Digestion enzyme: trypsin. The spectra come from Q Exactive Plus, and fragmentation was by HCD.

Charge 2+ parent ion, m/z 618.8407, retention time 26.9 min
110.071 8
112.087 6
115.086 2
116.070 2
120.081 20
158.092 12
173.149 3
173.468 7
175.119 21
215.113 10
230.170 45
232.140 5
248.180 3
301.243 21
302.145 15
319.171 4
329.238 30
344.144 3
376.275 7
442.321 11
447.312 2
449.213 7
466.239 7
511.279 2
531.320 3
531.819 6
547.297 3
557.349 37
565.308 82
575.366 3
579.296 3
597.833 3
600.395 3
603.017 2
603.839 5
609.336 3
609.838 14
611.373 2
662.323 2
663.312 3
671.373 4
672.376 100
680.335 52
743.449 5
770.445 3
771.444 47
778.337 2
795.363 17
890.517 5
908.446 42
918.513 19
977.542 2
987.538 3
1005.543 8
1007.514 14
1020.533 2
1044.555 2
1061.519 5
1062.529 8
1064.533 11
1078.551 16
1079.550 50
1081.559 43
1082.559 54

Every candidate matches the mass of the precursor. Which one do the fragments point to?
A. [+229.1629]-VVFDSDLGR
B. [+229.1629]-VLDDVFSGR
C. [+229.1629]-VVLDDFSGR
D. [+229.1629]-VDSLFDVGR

B ([+229.1629]-VLDDVFSGR).

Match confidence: high, 99%
Labelled peaks: 112.09 (imm. R-NH3); 120.08 (imm. F); 158.09 (y1-NH3); 175.12 (y1); 215.11 (y2-NH3); 230.17 (whole tag); 232.14 (y2); 301.24 (a1); 302.15 (y3-NH3); 319.17 (y3); 329.24 (b1); 344.14 (internal LDD); 442.32 (b2); 449.21 (y4-NH3); 466.24 (y4); 547.30 (y5-H2O); 557.35 (b3); 565.31 (y5); 609.84 (prec-H2O^2+); 662.32 (y6-H2O); 663.31 (y6-NH3); 672.38 (b4); 680.34 (y6); 743.45 (a5); 771.44 (b5); 778.34 (y7-NH3); 795.36 (y7); 890.52 (a6); 908.45 (y8); 918.51 (b6); 987.54 (b7-H2O); 1005.54 (b7); 1044.56 (b8-H2O)